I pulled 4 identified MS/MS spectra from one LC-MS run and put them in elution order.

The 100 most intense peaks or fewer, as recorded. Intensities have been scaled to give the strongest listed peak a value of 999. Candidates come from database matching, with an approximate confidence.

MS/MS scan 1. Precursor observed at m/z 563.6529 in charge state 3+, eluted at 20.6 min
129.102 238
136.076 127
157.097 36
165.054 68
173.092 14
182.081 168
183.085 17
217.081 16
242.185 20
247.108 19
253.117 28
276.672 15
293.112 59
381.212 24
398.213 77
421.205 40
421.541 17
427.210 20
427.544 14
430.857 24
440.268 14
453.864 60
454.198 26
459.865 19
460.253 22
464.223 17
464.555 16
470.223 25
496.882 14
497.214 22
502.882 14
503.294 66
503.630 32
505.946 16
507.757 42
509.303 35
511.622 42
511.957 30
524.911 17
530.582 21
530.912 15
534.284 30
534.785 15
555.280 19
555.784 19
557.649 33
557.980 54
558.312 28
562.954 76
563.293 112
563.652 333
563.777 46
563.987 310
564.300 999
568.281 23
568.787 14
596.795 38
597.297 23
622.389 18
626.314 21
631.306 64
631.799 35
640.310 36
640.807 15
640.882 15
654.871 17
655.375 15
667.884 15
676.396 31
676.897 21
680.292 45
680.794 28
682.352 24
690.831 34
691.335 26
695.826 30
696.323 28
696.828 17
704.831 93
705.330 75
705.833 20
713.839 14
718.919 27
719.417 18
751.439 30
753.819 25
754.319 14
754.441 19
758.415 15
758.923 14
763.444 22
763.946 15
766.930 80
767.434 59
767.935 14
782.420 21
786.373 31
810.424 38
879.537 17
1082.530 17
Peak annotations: 182.081 is y1 +Y | 253.117 is y2 +A | 381.212 is y3 +K | 509.303 is y4 +K | 622.389 is y5 +I | 751.439 is y6 +E | 879.537 is y7 +K | 440.268 is y7++ | 766.930 is y13++ | 511.622 is y13+++ | 157.097 is b2 +GV | 682.352 is b7 | 810.424 is b8 +Q | 534.284 is b10++ +KE | 654.871 is b12++ +IK | 718.919 is b13++ +K | 754.441 is b14++ +A | 758.415 is y13-NH3++ | 129.102 is a2 | 557.649 is precursor-H2O+++ | 557.980 is precursor-NH3+++ | 563.652 is precursor+++ | 136.076 is imm Y | 183.085 is y1 iso1 | 511.957 is y13+++ iso1 | 534.785 is b10++ iso1 | 558.312 is precursor-NH3+++ iso1 | 563.987 is precursor+++ iso1 | 655.375 is b12++ iso1 | 719.417 is b13++ iso1 | 758.923 is y13-NH3++ iso1 | 767.434 is y13++ iso1 | 767.935 is y13++ iso2
Proposed peptides: {"GVPRNASQKEIKKAY": "very high, 99%"}

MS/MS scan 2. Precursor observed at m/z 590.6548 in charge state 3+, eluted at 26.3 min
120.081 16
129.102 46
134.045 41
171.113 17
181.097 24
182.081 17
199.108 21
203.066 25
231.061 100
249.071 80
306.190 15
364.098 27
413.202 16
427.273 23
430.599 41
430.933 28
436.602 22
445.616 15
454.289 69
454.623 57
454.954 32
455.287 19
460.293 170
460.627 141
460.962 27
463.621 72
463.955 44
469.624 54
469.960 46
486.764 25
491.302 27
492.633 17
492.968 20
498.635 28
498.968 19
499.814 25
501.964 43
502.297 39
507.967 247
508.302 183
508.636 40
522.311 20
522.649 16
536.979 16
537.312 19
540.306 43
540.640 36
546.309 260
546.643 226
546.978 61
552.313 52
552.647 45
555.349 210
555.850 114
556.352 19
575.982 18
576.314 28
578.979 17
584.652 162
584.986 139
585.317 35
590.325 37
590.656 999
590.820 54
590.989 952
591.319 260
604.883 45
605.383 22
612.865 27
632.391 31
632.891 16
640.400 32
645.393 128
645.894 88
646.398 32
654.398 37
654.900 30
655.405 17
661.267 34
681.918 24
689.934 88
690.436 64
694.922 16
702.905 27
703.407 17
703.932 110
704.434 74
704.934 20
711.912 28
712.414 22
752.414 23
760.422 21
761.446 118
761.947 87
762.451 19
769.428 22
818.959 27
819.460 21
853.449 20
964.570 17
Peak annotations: 134.045 is y1 +D | 249.071 is y2 +D | 364.098 is y3 +D | 661.267 is y6 +PTV | 306.190 is b5++ | 491.302 is b9++ | 555.349 is b10++ +K | 654.398 is b12++ +PT | 703.932 is b13++ +V | 761.446 is b14++ +D | 818.959 is b15++ +D | 231.061 is y2-H2O | 964.570 is b9-NH3 | 645.393 is b12-H2O++ | 694.922 is b13-H2O++ | 584.652 is precursor-H2O+++ | 590.656 is precursor+++ | 413.202 is int PTVD | 555.850 is b10++ iso1 | 556.352 is b10++ iso2 | 584.986 is precursor-H2O+++ iso1 | 585.317 is precursor-H2O+++ iso2 | 590.989 is precursor+++ iso1 | 591.319 is precursor+++ iso2 | 645.894 is b12-H2O++ iso1 | 646.398 is b12-H2O++ iso2 | 654.900 is b12++ iso1 | 655.405 is b12++ iso2 | 704.434 is b13++ iso1 | 704.934 is b13++ iso2 | 761.947 is b14++ iso1 | 762.451 is b14++ iso2 | 819.460 is b15++ iso1
Proposed peptides: {"GQIRRGVTIKPTVDDD": "very high, 99%"}

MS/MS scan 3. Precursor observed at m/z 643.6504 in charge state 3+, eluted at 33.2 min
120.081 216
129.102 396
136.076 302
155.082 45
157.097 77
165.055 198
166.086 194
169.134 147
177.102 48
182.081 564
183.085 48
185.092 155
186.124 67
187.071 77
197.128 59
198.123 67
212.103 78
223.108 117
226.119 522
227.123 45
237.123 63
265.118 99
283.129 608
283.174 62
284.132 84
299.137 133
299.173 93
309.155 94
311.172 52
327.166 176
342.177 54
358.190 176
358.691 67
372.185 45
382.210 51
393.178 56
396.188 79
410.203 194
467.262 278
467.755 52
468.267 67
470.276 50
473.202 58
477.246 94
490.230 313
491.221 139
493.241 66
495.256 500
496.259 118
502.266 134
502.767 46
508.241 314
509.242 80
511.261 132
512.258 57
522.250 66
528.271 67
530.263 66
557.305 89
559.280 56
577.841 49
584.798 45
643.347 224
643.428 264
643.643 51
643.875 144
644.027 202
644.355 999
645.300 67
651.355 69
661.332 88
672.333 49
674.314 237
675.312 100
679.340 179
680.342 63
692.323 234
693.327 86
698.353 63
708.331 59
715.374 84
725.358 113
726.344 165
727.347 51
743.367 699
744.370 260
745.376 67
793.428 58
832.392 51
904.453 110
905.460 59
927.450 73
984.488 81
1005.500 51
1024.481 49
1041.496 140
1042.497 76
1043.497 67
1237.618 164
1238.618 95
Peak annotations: 182.081 is y1 +Y | 283.129 is y2 +T | 508.241 is y4 +PQ | 692.323 is y6 +PS | 187.071 is b2 +AD | 530.263 is b5 +SKQ | 743.367 is b7 +NV | 372.185 is b7++ | 927.450 is b9 +PS | 984.488 is b10 +G | 1041.496 is b11 +G | 1237.618 is b13 +PV | 265.118 is y2-H2O | 393.178 is y3-H2O | 490.230 is y4-H2O | 491.221 is y4-NH3 | 674.314 is y6-H2O | 725.358 is b7-H2O | 726.344 is b7-NH3 | 1024.481 is b11-NH3 | 715.374 is a7 | 155.082 is int GP | 157.097 is int PS-CO | 169.134 is int VP-CO | 185.092 is int PS | 197.128 is int VP | 198.123 is int PQ-CO | 212.103 is int GGP | 226.119 is int PQ | 299.137 is int PSGG | 309.155 is int PQT-H2O | 311.172 is int NVP | 327.166 is int PQT | 342.177 is int QNV | 396.188 is int PSGGP | 410.203 is int PSPQ | 495.256 is int PSGGPV | 136.076 is imm Y | 183.085 is y1 iso1 | 227.123 is int PQ iso1 | 284.132 is y2 iso1 | 496.259 is int PSGGPV iso1 | 509.242 is y4 iso1 | 675.312 is y6-H2O iso1 | 693.327 is y6 iso1 | 727.347 is b7-NH3 iso1 | 744.370 is b7 iso1 | 745.376 is b7 iso2 | 1042.497 is b11 iso1 | 1043.497 is b11 iso2 | 1238.618 is b13 iso1
Proposed peptides: {"ADSKQNVPSGGPVPSPQTY": "very high, 99%"}

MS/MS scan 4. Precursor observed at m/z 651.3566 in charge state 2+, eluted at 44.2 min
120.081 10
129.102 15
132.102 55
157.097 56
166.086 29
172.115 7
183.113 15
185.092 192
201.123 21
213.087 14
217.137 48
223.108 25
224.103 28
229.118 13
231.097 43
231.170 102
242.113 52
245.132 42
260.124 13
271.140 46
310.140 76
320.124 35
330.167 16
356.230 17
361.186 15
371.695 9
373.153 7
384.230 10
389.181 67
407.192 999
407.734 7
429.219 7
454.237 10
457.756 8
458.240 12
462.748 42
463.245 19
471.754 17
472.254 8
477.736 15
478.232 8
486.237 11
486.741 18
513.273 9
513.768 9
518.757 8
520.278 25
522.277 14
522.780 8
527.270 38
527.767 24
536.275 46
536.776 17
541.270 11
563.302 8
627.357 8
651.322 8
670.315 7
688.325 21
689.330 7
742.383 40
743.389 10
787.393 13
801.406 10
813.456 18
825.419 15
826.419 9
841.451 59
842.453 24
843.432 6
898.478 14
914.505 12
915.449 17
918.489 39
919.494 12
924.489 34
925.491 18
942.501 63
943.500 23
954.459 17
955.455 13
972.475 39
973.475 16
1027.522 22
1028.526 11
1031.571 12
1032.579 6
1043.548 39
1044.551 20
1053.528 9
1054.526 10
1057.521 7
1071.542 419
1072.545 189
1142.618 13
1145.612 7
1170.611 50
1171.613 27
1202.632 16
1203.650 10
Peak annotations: 132.102 is y1 +L | 231.170 is y2 +V | 918.489 is y8 | 1031.571 is y9 +L | 1145.612 is y10 +N | 1202.632 is y11 +G | 157.097 is b2 +VG | 271.140 is b3 +N | 627.357 is b6 +LSR | 742.383 is b7 +D | 371.695 is b7++ | 841.451 is b8 +V | 942.501 is b9 +T | 471.754 is b9++ | 1071.542 is b10 +E | 536.275 is b10++ | 1170.611 is b11 +V | 924.489 is b9-H2O | 462.748 is b9-H2O++ | 1053.528 is b10-H2O | 1054.526 is b10-NH3 | 527.270 is b10-H2O++ | 129.102 is a2 | 813.456 is a8 | 914.505 is a9 | 1043.548 is a10 | 1142.618 is a11 | 330.167 is int VTE | 472.254 is int LSRD | 463.245 is b9-H2O++ iso1 | 527.767 is b10-H2O++ iso1 | 536.776 is b10++ iso1 | 743.389 is b7 iso1 | 842.453 is b8 iso1 | 919.494 is y8 iso1 | 925.491 is b9-H2O iso1 | 943.500 is b9 iso1 | 1032.579 is y9 iso1 | 1044.551 is a10 iso1 | 1072.545 is b10 iso1 | 1171.613 is b11 iso1
Proposed peptides: {"VGNLSRDVTEVL": "very high, 99%"}

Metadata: Species: Homo sapiens. The sample: strain: HEK 293T; extract: chymotrypsin digest. The protease used was chymotrypsin. Measured on Q Exactive (HCD).